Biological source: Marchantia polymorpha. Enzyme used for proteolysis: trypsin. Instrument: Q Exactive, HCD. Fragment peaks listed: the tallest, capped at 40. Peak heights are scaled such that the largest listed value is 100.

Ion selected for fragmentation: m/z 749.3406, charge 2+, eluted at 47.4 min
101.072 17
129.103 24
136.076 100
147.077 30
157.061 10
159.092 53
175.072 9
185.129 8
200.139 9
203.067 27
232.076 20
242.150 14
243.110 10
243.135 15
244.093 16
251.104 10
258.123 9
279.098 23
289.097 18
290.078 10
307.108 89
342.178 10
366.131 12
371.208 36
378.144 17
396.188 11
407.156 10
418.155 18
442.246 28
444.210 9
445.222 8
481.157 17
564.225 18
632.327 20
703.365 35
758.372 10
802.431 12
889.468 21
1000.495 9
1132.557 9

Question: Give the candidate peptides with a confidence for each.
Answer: SDYDQSVAKEDQL
Confidence: 99%

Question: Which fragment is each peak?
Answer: y5 at 632.327, y6 at 703.365, y7 at 802.431, y8 at 889.468, y10 at 1132.557, b2 at 203.067, b3 at 366.131, b4 at 481.157, y2-18 at 242.150, y2-17 at 243.135, y9-17 at 1000.495, a2 at 175.072, int YDQ at 407.156, int AKED at 444.210, immonium Q at 101.072, immonium Y at 136.076

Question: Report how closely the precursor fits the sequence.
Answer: Referenced to the computed m/z of 749.3388, the error is +2.4 ppm.